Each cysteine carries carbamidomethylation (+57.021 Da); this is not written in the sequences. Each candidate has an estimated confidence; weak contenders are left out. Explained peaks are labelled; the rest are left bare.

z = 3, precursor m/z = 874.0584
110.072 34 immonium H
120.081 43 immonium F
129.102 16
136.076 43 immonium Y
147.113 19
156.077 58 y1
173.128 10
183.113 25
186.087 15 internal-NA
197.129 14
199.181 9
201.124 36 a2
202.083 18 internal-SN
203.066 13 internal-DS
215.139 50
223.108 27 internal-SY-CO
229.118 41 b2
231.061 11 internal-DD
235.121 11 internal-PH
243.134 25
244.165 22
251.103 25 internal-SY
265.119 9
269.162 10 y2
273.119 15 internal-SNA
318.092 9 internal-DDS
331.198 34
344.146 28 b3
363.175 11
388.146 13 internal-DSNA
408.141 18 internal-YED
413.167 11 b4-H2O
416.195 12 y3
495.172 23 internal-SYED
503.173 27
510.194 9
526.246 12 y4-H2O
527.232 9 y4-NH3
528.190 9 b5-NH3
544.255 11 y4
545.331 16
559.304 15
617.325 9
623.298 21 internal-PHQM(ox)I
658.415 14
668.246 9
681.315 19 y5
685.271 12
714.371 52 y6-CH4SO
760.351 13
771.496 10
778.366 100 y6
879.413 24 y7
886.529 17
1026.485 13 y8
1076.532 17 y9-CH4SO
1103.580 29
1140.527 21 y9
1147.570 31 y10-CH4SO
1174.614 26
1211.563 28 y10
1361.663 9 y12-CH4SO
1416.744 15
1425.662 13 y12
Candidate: IDDSNASLSYEDVANFTPHQM(ox)IH (almost certain, 99%)
Modifications: oxidation on M21
Formula: C112H166N30O41S
Theoretical neutral mass: 2619.1547 Da
Mass error: -0.5 ppm
Cleavages seen: 13 of 22
Precursor neutral mass: 2619.153 Da
Termini: one end was not made by the enzyme
Residues the ladder does not order: I1-D2, S4-E11, D12-V13

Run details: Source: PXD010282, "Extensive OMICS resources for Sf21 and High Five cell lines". Species listed for the study: Spodoptera frugiperda and Trichoplusia ni. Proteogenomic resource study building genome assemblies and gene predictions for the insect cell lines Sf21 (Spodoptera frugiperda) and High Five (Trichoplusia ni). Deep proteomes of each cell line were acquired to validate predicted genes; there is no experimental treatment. Conditions of this sample: strain: Sf21; material: cells; extract: tryptic peptides, high pH reversed-phase prefractionated; method: MaxQuant Andromeda peak list, HCD FTMS. The peptides result from digestion with trypsin. Processing: isotope clusters collapsed and converted to charge 1; other peaks left as measured.